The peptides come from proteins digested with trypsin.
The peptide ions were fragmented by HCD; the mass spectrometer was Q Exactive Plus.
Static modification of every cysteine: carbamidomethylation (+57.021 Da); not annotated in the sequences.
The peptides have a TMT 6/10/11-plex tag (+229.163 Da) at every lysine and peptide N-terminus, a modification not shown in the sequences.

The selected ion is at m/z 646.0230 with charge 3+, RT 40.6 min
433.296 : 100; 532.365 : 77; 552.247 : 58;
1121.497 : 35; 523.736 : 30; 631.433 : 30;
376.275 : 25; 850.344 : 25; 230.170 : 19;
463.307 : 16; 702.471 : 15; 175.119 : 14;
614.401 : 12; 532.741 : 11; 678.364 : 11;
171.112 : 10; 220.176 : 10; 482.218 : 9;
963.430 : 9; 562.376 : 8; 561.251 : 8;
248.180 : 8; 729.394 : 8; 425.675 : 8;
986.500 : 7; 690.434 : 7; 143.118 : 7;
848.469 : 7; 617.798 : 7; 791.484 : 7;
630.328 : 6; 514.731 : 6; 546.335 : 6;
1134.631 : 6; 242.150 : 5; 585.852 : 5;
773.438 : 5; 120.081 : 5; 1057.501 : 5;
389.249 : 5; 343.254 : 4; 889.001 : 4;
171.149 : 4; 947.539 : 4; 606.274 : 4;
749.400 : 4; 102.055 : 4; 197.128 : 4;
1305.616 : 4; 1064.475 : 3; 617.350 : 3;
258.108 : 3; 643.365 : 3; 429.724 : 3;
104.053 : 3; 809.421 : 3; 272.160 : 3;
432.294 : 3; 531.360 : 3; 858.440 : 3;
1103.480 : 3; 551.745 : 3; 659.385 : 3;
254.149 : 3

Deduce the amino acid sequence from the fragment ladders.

Precursor: m/z 646.0230; charge: 3+; neutral mass: 1935.047 Da.

The y-ion series, read from the C-terminus, with a start of 19.018 (water plus a proton):
y1 376.275: +357.257 = K(+229.16)
y2 433.296: +57.021 = G
y3 532.365: +99.069 = V
y4 631.433: +99.068 = V
y5 702.471: +71.038 = A
Whole peptide (MH+) minus the last y ion: 1233.58 = a gap, not read here

b ions, from the N-terminus, starting at a proton (1.007):
b? 606.274: +605.267 = a gap, not read here
b? 850.344: +244.070 = perhaps D + E, or M(+15.99) + P (order unknown)
b? 963.430: +113.086 = L/I
b? 1064.475: +101.045 = T
b? 1121.497: +57.022 = G
b? 1305.616: +184.119 = perhaps A + L/I (order unknown)

Between the cleavages of b 1121.497 and y 702.471, by the precursor mass: 113.09 = L/I

So far the sequence reads [605.267][244.070]LTGLAVVGK, with masses in place of the unread parts. Any L could be I.

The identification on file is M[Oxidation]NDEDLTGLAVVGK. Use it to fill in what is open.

605.267 Da is [TMT6plex]-M[Oxidation]ND, whose residues add up to 605.268.
244.070 Da is ED, whose residues add up to 244.070.
The peptide's calculated mass is 1935.039 Da.

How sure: 99%
Fragment annotation:
| m/z | ion |
|---|---|
| 376.275 | y1 |
| 433.296 | y2 |
| 532.365 | y3 |
| 631.433 | y4 |
| 702.471 | y5 |
| 606.274 | b3 |
| 850.344 | b5 |
| 963.430 | b6 |
| 1064.475 | b7 |
| 1121.497 | b8 |
| 1305.616 | b10 |
| 614.401 | y4-NH3 |
| 1057.501 | b8-CH4SO |
| 1103.480 | b8-H2O |
| 143.118 | int GL-CO |
| 171.112 | int GL |
| 242.150 | int GLA |
| 254.149 | int LTG-H2O |
| 272.160 | int LTG |
| 102.055 | immonium E |
| 104.053 | immonium M |
| 230.170 | cleaved tag |